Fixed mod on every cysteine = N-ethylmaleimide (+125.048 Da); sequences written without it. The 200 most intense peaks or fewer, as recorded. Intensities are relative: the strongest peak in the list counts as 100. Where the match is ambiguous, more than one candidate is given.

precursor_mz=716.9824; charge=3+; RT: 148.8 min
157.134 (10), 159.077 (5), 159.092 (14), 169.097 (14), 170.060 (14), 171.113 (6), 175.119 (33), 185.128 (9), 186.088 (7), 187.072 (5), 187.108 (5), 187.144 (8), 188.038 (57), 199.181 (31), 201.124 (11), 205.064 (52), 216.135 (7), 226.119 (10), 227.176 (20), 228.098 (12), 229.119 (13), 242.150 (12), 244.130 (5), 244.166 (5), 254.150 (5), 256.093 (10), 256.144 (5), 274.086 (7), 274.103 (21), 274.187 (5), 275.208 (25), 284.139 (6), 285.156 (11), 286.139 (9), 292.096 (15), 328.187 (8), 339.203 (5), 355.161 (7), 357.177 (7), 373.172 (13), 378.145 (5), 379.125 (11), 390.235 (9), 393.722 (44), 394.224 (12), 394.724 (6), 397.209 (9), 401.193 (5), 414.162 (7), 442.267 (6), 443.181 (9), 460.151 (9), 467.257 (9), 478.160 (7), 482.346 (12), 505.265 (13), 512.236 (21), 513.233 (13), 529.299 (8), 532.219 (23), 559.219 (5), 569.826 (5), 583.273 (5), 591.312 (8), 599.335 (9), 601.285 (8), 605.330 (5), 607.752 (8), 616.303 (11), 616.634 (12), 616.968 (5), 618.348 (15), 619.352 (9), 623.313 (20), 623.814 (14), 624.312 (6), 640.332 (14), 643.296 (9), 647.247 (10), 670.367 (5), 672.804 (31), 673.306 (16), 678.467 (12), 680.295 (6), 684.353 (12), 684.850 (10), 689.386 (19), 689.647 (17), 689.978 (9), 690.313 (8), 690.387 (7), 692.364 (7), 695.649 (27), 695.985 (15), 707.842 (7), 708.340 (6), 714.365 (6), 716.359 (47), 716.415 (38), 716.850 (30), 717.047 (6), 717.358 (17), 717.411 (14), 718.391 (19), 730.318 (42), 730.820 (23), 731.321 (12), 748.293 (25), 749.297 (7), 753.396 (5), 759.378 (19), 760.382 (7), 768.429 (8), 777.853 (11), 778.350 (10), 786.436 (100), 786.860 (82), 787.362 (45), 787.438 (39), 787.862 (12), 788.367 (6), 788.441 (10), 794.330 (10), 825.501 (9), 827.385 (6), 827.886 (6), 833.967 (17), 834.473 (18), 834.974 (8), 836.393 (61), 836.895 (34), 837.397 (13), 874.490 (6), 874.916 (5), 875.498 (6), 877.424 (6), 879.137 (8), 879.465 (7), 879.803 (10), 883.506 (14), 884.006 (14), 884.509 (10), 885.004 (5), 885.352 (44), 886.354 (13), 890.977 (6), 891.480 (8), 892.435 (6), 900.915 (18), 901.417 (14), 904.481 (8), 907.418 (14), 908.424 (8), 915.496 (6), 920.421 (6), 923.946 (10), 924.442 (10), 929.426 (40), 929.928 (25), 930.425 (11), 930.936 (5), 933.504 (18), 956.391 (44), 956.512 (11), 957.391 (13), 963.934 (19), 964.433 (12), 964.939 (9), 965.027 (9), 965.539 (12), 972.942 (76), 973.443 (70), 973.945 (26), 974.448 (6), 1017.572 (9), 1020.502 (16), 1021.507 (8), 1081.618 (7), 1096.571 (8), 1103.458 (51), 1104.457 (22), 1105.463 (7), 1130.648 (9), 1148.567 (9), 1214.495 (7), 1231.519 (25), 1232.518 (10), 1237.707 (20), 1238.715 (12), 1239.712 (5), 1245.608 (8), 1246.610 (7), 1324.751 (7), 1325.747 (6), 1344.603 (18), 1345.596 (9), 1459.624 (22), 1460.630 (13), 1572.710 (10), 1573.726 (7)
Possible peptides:
1) GM[+15.9949]SGEVLDLQFAHTDCER: secure
Molecular formula: C89H137N25O33S2 | Backbone bonds with an ion: 15 of 17 | Observed mass: 2147.925 Da | Order not shown by the fragments: G1-M2, C16-E17
Peak labels: 159.077 = int. GE-CO, 175.119 = y1, 187.072 = int. GE, 201.124 = int. EV-CO, 205.064 = b2, 228.098 = b3-CH4SO, 229.119 = int. EV, 242.150 = int. LQ, 256.093 = int. SGE-H2O, 274.086 = b3-H2O, 274.103 = int. SGE, 286.139 = int. GEV, 292.096 = b3, 328.187 = int. VLD, 357.177 = int. DLQ, 373.172 = int. SGEV, 414.162 = b5-CH4SO, 443.181 = y6^2, 460.151 = b5-H2O, 478.160 = b5, 513.233 = b6-CH4SO, 532.219 = y3, 559.219 = b6-H2O, 607.752 = y9-NH3^2, 647.247 = y4, 672.804 = y10^2, 673.306 = y10^2 iso1, 695.649 = prec-CH4SO^3, 695.985 = prec-CH4SO^3 iso1, 730.318 = y11^2, 730.820 = y11^2 iso1, 731.321 = y11^2 iso2, 748.293 = y5, 749.297 = y5 iso1, 777.853 = y12-H2O^2, 778.350 = y12-H2O^2 iso1, 786.860 = y12^2, 787.362 = y12^2 iso1, 787.862 = y12^2 iso2, 788.367 = y12^2 iso3, 827.385 = y13-H2O^2, 827.886 = y13-H2O^2 iso1, 836.393 = y13^2, 836.895 = y13^2 iso1, 837.397 = y13^2 iso2, 885.352 = y6, 886.354 = y6 iso1, 900.915 = y14^2, 901.417 = y14^2 iso1, 920.421 = y15-H2O^2, 929.426 = y15^2, 929.928 = y15^2 iso1, 930.425 = y15^2 iso2, 956.391 = y7, 957.391 = y7 iso1, 963.934 = y16-H2O^2, 964.433 = y16-H2O^2 iso1, 964.939 = y16-H2O^2 iso2, 972.942 = y16^2, 973.443 = y16^2 iso1, 973.945 = y16^2 iso2, 974.448 = y16^2 iso3, 1103.458 = y8, 1104.457 = y8 iso1, 1105.463 = y8 iso2, 1214.495 = y9-NH3, 1231.519 = y9, 1232.518 = y9 iso1, 1344.603 = y10, 1345.596 = y10 iso1, 1459.624 = y11, 1460.630 = y11 iso1, 1572.710 = y12, 1573.726 = y12 iso1

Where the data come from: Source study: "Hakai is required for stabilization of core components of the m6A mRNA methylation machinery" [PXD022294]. Sample source (organism): Drosophila melanogaster. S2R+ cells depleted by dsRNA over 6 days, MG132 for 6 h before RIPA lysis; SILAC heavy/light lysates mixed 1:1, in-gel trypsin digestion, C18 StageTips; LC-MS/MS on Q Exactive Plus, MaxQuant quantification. The proteins underwent trypsin digestion. Note that the data were acquired on Q Exactive Plus with HCD fragmentation.